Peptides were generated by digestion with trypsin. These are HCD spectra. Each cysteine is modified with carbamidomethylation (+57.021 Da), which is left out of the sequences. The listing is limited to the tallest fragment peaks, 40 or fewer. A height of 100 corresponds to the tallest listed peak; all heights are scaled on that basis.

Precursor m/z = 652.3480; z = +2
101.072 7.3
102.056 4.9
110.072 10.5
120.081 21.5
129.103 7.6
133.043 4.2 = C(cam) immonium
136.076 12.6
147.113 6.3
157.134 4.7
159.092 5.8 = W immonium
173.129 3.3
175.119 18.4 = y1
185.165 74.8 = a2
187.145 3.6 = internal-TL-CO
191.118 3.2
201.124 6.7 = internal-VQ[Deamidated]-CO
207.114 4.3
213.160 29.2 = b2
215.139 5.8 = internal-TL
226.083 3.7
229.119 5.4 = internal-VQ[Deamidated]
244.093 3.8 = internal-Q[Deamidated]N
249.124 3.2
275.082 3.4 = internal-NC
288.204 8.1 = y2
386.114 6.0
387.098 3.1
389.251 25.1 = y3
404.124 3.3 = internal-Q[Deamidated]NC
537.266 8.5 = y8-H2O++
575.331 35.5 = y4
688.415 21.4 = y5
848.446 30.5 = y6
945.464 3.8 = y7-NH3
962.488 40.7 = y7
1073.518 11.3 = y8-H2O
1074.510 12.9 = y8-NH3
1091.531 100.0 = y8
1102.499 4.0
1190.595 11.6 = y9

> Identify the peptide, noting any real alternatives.
LVQ[Deamidated]NCLWTLR [confident, 99%]

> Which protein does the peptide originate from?
Junction plakoglobin (JUP, P14923), residues 368 to 377; the same sequence is also encoded elsewhere (other genes: 1).